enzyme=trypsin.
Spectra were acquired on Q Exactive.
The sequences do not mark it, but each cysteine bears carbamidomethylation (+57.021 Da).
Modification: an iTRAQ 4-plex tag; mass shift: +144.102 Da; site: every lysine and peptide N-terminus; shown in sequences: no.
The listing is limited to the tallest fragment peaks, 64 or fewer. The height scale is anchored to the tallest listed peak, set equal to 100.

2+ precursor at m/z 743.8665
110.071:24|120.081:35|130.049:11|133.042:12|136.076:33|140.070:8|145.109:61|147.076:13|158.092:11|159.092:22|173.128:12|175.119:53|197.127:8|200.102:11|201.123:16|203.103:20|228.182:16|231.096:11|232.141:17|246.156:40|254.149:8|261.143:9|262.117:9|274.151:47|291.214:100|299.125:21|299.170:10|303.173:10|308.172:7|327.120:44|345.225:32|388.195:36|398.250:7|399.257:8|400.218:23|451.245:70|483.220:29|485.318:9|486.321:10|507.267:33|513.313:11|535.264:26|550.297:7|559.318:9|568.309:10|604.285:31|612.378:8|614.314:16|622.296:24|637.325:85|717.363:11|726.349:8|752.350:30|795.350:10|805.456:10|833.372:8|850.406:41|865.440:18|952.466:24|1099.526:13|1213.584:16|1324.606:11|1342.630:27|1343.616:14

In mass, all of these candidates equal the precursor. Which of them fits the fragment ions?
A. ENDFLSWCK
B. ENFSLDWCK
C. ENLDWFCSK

Choice B, ENFSLDWCK. Tally of matched b and y ions: 8 for A, 13 for B and 5 for C.

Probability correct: 99%
Identified fragments:
| m/z | ion |
|---|---|
| 120.081 | imm. F |
| 133.042 | imm. C(cam) |
| 145.109 | cleaved tag |
| 159.092 | imm. W |
| 173.128 | SL-CO internal |
| 201.123 | SL internal |
| 246.156 | a1 |
| 262.117 | NF internal |
| 274.151 | b1 |
| 291.214 | y1 |
| 388.195 | b2 |
| 451.245 | y2 |
| 507.267 | a3 |
| 535.264 | b3 |
| 604.285 | b4-H2O |
| 622.296 | b4 |
| 637.325 | y3 |
| 717.363 | b5-H2O |
| 752.350 | y4 |
| 833.372 | b6-NH3 |
| 850.406 | b6 |
| 865.440 | y5 |
| 952.466 | y6 |
| 1099.526 | y7 |
| 1213.584 | y8 |